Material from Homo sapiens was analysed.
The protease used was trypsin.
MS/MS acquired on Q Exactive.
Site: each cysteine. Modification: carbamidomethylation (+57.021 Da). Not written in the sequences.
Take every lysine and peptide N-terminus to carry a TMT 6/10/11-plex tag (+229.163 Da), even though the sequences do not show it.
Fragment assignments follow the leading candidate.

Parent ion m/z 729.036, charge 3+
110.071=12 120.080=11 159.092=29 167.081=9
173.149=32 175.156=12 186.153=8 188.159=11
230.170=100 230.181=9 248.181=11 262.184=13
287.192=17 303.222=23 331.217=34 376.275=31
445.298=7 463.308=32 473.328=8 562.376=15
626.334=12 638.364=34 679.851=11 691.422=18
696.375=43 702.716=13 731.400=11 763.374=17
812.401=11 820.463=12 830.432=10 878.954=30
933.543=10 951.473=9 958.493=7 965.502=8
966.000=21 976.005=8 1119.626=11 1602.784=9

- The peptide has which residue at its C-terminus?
  Lysine, written K.

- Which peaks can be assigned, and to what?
  y1	376.275
y2	463.308
y3	562.376
y4	691.422
y5	820.463
y6	933.543
y7	1119.626
y8++	638.364
y10++	731.400
b1	331.217
y2-H2O	445.298
y12-H3PO4++	830.432
y13-H3PO4++	878.954
b4-H3PO4	626.334
b6-H3PO4	812.401
b11-H3PO4++	763.374
a1	303.222
p-H3PO4+++	696.375
imm(W)	159.092
intact tag	230.170

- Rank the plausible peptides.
  TPS(+79.97)EADRWLEEVSK [firm, 99%]

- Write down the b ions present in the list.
  b1.

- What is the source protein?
  Protein numb homolog (NUMB, P49757), residues 436 to 449.

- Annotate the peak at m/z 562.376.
  The peak at m/z 562.376 is assigned to y3, which represents the last 3 residues (VSK), charge 1+.

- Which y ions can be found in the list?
  y1, y2, y3, y4, y5, y6, y7, y8 and y10.